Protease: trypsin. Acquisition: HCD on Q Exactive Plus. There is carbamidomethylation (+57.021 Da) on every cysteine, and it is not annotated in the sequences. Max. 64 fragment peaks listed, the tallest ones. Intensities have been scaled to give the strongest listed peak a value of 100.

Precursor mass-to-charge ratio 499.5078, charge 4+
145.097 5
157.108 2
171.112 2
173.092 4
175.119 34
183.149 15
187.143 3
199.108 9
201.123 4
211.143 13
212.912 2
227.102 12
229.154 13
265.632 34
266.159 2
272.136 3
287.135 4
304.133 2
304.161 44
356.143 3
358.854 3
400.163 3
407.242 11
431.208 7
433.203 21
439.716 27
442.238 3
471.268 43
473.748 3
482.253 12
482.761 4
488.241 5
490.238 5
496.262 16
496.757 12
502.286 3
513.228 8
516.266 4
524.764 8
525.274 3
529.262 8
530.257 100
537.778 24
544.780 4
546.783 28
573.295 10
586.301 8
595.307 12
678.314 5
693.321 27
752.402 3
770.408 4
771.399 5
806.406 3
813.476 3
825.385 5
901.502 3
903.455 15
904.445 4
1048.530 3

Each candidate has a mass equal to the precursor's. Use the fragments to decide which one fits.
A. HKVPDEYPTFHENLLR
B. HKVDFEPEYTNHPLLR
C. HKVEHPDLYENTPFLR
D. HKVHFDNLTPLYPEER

Answer: D
The matched b and y ions number 2 for A, 2 for B, 2 for C and 14 for D.

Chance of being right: 99%
Peak identities: 530.257 (y4); 304.161 (y2); 265.632 (y4++); 175.119 (y1); 546.783 (b9++); 439.716 (b7++); 693.321 (y5); 537.778 (b9-H2O++); 433.203 (y3); 496.262 (b8++); 183.149 (PL-CO internal); 903.455 (y7); 211.143 (PL internal); 595.307 (b10++); 227.102 (PE internal); 199.108 (TP internal); 513.228 (y4-NH3); 586.301 (b10-H2O++); 431.208 (b7-NH3++); 287.135 (y2-NH3); 400.163 (HFD internal); 356.143 (PEE internal); 806.406 (y6); 502.286 (b4); 171.112 (TP-CO internal); 266.159 (b2); 157.108 (y1-H2O)